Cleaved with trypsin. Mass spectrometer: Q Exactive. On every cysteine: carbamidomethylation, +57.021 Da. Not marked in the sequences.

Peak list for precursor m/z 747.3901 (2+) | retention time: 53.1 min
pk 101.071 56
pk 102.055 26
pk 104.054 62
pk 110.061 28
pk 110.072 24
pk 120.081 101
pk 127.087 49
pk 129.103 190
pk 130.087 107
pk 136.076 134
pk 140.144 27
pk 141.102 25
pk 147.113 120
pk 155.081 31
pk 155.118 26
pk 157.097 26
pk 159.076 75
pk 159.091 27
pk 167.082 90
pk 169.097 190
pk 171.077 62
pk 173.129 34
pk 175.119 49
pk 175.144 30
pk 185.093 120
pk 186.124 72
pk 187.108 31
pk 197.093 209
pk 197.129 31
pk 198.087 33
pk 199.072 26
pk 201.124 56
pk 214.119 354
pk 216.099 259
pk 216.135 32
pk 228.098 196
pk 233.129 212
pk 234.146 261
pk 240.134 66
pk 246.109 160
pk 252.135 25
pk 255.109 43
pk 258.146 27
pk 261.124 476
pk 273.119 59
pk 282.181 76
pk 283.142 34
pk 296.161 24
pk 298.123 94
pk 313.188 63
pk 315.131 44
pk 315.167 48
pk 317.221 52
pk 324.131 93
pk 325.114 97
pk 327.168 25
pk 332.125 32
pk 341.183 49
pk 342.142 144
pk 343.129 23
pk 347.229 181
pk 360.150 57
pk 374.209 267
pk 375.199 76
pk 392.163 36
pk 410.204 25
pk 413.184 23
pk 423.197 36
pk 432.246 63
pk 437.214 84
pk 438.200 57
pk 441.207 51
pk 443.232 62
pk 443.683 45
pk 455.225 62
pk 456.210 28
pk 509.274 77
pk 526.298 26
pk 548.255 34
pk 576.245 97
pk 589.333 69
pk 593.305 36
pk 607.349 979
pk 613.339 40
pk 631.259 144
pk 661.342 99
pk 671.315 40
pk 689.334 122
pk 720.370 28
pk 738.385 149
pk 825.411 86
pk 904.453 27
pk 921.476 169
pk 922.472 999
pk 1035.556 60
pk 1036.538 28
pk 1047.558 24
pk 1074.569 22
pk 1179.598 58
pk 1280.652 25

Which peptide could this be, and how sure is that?
1. VNTGSLPSMPYLSK (99%)

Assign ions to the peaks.
- y1, 147.113
- y2, 234.146
- y3, 347.229
- y5, 607.349
- y6, 738.385
- y7, 825.411
- y8, 922.472
- y9, 1035.556
- y11, 1179.598
- y12, 1280.652
- b2, 214.119
- b3, 315.167
- y1-H2O, 129.103
- y1-NH3, 130.087
- y2-H2O, 216.135
- y5-H2O, 589.333
- y6-H2O, 720.370
- y8-H2O, 904.453
- y9-H2O++, 509.274
- y13-NH3++, 689.334
- b2-NH3, 197.093
- b5-H2O, 441.207
- a2, 186.124
- int(PS-CO), 157.097
- int(TG), 159.076
- int(PS-H2O), 167.082
- int(SL-CO), 173.129
- int(PS), 185.093
- int(NT-H2O), 198.087
- int(SL), 201.124
- int(NT), 216.099
- int(TGS-H2O), 228.098
- int(PY-CO), 233.129
- int(GSL-H2O), 240.134
- int(TGS), 246.109
- int(NTG-H2O), 255.109
- int(GSL), 258.146
- int(PY), 261.124
- int(NTG), 273.119
- int(NTGS), 360.150
- int(PYL), 374.209
- int(MPY), 392.163
- int(PSMP), 413.184
- int(PSMPY), 576.245
- M immonium, 104.054
- Y immonium, 136.076